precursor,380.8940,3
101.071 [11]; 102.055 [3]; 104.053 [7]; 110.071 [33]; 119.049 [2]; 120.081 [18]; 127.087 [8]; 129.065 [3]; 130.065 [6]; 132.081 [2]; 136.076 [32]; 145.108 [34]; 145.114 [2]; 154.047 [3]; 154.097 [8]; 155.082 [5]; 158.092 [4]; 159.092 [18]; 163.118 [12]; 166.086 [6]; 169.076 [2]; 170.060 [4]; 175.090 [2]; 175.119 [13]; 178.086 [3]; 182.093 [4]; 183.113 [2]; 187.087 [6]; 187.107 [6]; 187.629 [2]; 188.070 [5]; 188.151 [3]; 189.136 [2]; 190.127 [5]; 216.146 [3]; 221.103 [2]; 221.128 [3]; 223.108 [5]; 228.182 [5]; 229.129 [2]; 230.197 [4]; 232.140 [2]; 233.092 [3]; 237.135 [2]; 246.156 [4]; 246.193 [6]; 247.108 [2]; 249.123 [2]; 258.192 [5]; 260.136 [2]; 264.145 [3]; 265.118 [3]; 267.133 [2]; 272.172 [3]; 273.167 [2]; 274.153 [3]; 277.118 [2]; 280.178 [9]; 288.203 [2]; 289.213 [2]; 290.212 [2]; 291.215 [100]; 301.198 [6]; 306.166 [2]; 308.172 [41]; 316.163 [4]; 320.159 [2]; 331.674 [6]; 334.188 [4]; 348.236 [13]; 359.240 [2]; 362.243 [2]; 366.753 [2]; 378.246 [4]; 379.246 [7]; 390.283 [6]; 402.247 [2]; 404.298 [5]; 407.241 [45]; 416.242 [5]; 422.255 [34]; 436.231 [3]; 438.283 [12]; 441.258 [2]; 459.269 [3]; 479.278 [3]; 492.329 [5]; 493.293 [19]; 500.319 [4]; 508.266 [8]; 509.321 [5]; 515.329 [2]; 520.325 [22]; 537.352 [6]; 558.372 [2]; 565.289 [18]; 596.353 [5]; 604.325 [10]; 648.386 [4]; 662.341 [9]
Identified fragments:
- y(1), 291.22
- y(2), 422.26
- y(3), 493.29
- b(1), 308.17
- b(2), 407.24
- b(3), 520.33
- b(4), 648.39
- y(4)-NH3, 604.33
- a(1), 280.18
- a(2), 379.25
- a(3), 492.33
- imm(Q), 101.07
- imm(M), 104.05
- imm(Y), 136.08
- cleaved tag, 145.11
First choice: [iTRAQ4plex]-YVLQAMK[iTRAQ4plex] (confidence 0.95)
Molecular formula: C47[13C]6H89N11[15N]2O12S | Mass error: -1.3 ppm | Bonds covered: 6 of 6 | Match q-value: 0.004 | Protein match: Mitochondrial import inner membrane translocase subunit TIM14 (Dnajc19, Q9CQV7) | Location: 21-27 | Precursor neutral mass: 1139.660 Da

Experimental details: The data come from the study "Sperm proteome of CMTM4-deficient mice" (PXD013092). The sample was sourced from Mus musculus. Sample conditions: material: sperm; itraq mix: Cmtm4 knockout and wild type. The proteins underwent trypsin digestion. Mass spectrometer: Q Exactive.